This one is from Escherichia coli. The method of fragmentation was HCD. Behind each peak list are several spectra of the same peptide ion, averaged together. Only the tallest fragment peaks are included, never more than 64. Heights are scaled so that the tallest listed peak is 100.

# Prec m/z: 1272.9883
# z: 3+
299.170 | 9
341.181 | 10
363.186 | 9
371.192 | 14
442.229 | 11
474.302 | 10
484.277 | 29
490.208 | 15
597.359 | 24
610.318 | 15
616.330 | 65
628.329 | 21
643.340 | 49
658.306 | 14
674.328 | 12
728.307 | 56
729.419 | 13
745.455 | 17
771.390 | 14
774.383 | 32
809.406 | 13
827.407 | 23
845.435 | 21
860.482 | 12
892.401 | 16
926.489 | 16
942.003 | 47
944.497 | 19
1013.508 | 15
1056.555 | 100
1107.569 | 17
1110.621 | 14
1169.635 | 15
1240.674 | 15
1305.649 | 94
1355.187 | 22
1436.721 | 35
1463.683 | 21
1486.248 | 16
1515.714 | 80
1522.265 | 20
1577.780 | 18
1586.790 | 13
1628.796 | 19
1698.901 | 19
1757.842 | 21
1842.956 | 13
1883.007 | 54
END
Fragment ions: 299.170 [internal NLA], 363.186 [y3], 484.277 [b5], 490.208 [internal PMFN], 597.359 [b6], 616.330 [y6], 674.328 [internal PMFNLA], 729.419 [y7], 1056.555 [y10], 1169.635 [y11], 1240.674 [y12], 1842.956 [y17]
Assignment: AIIDAILN[+0.9840]GSLDN[+0.9840]AETFTLPMFNLAIPTELPGVDTK - 80%; AIIDAILN[+0.9840]GSLDNAETFTLPMFN[+0.9840]LAIPTELPGVDTK - 10%
Protein: Phosphoenolpyruvate carboxykinase (ATP) (pckA, P22259); Species: Escherichia coli